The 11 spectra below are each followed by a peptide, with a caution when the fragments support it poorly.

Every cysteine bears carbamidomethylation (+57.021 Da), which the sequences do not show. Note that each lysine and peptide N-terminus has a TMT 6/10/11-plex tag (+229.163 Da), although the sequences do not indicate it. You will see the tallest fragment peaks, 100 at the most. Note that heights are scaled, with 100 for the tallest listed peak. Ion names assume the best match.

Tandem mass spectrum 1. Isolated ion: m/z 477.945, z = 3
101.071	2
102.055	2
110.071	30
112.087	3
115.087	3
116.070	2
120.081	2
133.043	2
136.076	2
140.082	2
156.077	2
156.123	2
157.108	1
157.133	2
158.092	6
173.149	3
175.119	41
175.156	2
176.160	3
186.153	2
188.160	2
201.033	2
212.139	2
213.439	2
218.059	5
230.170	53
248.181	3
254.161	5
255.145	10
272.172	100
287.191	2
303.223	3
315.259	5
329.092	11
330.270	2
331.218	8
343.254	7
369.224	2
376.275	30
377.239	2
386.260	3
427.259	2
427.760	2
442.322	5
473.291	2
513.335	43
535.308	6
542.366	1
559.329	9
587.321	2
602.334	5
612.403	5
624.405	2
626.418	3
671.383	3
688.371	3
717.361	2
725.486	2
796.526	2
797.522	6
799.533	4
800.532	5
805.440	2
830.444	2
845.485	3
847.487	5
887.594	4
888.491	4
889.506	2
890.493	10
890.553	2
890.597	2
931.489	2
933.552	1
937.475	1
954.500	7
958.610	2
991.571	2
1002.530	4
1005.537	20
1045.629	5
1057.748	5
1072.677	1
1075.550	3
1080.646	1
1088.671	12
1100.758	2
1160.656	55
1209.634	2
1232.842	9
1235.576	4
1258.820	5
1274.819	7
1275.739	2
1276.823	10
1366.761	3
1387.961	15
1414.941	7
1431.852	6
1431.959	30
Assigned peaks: no assignments
ID: none found

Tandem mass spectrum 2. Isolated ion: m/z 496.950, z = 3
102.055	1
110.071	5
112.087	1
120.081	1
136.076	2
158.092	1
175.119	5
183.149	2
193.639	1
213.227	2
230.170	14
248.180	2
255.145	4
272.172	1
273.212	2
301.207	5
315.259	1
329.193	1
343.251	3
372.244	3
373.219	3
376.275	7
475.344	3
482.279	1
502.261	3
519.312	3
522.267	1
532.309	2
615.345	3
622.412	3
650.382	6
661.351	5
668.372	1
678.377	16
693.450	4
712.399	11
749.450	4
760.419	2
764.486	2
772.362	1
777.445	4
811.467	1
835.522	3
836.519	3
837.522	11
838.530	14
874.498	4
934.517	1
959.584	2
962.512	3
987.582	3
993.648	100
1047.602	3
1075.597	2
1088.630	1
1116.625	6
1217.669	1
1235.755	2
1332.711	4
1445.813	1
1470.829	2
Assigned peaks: no assignments
ID: no reliable match

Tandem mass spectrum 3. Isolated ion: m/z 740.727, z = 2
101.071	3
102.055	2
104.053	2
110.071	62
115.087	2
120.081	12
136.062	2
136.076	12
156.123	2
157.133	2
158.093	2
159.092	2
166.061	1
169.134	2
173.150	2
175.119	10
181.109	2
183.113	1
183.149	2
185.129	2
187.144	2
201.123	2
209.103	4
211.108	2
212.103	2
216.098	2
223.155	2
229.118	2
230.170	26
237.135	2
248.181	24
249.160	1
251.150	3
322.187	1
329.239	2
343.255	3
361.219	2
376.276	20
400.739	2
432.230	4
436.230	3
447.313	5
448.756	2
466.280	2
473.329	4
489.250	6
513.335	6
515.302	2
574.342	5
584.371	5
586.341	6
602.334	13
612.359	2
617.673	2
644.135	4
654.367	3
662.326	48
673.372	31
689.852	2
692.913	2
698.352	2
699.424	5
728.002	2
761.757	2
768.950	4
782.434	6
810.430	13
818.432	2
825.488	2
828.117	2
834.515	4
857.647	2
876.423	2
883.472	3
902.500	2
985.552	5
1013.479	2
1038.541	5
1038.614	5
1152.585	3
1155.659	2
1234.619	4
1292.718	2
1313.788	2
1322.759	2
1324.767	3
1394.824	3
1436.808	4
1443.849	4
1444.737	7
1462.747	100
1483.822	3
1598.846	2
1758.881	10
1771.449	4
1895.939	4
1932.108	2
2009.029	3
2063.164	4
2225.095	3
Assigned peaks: no assignments
ID: no peptide assigned

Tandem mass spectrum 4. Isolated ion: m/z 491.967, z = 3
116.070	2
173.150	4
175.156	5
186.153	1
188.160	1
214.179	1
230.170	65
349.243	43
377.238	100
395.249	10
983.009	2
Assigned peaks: no assignments
ID: unknown

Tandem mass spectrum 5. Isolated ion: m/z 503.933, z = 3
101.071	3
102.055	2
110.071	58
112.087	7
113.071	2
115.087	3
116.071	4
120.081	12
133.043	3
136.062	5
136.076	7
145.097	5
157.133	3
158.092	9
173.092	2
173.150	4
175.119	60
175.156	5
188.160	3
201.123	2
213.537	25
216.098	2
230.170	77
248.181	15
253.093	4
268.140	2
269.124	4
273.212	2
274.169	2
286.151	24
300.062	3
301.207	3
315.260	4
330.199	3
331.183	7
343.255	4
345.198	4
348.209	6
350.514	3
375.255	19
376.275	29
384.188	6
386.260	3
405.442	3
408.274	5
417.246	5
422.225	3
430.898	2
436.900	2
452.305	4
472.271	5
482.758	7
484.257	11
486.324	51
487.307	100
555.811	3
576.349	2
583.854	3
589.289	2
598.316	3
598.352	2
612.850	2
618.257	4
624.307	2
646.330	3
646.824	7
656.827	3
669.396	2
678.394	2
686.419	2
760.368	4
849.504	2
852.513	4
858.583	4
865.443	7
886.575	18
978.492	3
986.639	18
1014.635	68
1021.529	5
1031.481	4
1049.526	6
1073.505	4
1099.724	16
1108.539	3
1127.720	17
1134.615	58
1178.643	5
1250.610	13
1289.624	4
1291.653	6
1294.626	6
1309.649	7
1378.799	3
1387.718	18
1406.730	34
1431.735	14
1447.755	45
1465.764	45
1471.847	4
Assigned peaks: no assignments
ID: unassigned

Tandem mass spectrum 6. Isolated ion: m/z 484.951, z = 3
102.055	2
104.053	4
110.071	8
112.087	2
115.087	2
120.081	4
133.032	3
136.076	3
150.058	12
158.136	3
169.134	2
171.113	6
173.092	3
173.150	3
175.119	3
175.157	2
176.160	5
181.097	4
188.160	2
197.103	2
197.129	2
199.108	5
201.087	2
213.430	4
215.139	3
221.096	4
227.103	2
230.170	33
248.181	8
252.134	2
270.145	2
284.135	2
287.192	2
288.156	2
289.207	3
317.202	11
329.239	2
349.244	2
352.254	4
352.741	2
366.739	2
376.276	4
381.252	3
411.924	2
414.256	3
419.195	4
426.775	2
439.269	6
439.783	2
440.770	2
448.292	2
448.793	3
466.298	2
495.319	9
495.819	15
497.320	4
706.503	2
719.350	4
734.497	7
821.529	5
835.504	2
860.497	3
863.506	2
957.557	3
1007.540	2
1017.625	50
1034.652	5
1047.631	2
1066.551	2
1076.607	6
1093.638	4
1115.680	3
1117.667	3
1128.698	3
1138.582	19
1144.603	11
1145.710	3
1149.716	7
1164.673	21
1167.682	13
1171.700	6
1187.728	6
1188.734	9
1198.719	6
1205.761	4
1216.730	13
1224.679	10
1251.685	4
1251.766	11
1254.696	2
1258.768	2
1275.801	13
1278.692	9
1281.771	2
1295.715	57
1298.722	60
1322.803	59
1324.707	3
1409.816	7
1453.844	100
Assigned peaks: {"y1 +M": 150.058, "y2 +A": 221.096, "y4 +PT": 419.195, "y5²⁺ +R": 288.156, "y7 +SG": 719.350, "y8 +K": 1076.607, "b2 +FK": 734.497, "b3 +S": 821.529, "b4²⁺ +G": 439.783, "b5 +R": 1034.652, "b5-NH3": 1017.625, "a1": 349.244, "a2": 706.503, "Imm-M": 104.053, "Imm-R-NH3": 112.087, "Imm-F": 120.081, "cleaved tag": 230.170}
ID: FKSGRPTAM [highly likely, 90%]
Molecular formula: C59[13C]8H111N15[15N]2O16S

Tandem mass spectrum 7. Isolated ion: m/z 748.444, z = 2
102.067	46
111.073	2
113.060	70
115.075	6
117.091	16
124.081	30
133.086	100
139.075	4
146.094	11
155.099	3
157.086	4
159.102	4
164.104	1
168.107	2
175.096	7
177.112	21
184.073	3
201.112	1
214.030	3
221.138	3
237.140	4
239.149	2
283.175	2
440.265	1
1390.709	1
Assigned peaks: no assignments
ID: no peptide assigned

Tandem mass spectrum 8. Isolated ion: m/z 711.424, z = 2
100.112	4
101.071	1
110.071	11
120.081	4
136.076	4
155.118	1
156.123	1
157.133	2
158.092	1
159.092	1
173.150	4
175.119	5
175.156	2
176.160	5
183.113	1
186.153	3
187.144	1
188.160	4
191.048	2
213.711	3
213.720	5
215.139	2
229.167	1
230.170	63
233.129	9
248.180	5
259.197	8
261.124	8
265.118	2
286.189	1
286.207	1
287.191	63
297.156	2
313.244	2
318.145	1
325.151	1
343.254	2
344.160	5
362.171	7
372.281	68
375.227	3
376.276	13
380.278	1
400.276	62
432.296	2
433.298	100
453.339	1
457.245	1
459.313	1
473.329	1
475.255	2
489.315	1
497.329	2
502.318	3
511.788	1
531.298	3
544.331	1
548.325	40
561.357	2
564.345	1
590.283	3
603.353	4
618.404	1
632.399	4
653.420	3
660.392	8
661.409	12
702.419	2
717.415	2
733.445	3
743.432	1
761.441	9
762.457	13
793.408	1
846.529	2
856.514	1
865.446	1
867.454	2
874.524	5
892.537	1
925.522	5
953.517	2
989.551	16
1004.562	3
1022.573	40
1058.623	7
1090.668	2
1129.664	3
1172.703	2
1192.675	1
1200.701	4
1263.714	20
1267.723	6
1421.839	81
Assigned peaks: no assignments
ID: unidentified

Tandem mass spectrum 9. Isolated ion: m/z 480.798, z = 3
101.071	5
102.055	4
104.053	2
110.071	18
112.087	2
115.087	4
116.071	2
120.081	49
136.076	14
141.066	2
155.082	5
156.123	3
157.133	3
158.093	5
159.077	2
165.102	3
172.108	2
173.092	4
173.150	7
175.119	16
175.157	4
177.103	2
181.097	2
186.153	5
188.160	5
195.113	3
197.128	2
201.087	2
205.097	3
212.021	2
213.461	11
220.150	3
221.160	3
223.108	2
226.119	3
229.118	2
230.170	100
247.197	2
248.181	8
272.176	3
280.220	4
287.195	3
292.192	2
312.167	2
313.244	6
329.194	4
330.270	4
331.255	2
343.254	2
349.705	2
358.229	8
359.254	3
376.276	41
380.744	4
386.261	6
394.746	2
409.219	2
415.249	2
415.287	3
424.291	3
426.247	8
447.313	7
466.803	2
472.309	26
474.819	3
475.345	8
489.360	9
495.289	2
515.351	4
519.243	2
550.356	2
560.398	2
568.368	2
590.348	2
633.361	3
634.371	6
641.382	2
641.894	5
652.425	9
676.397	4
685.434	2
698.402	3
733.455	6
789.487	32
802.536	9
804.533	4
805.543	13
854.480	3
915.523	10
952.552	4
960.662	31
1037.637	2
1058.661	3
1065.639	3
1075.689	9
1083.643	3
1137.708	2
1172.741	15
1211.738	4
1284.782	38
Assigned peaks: no assignments
ID: unassigned

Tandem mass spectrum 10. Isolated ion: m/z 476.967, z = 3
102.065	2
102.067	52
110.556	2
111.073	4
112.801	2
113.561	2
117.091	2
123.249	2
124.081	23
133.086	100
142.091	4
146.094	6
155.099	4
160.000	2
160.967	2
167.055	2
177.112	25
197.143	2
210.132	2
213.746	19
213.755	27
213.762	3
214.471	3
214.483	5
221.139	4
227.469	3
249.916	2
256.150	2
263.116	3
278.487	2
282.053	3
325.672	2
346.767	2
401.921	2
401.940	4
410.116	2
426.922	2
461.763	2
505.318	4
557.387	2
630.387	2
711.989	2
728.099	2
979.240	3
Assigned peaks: no assignments
ID: not identified

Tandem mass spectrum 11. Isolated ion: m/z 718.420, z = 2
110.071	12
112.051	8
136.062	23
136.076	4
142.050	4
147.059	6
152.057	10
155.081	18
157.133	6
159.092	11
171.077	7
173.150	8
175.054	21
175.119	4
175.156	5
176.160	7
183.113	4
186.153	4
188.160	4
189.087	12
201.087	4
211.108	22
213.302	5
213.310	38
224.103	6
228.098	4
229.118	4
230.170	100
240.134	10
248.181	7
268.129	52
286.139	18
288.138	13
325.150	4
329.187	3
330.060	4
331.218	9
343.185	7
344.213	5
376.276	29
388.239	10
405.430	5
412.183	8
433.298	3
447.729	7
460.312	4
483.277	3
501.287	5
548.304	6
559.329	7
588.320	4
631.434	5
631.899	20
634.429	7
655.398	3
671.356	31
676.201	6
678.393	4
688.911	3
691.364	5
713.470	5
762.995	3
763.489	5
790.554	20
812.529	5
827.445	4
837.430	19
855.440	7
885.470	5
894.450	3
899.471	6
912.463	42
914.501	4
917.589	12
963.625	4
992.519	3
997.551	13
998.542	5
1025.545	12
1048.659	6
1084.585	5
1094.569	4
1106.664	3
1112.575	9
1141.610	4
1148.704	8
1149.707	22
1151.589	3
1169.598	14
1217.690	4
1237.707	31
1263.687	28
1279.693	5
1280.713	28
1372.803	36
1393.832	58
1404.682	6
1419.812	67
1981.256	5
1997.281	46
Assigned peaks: no assignments
ID: no confident match

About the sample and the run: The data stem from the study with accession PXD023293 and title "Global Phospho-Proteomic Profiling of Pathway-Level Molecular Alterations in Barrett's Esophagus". Taxonomy: Homo sapiens. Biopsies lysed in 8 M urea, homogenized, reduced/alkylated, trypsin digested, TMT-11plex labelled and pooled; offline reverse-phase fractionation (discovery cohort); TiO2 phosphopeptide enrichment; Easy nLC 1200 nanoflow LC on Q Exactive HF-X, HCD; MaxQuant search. Cleaved with trypsin. Instrument: Q Exactive HF-X. These are deconvoluted peaks, so an ion of higher charge, the precursor included, can appear at its 1+ m/z.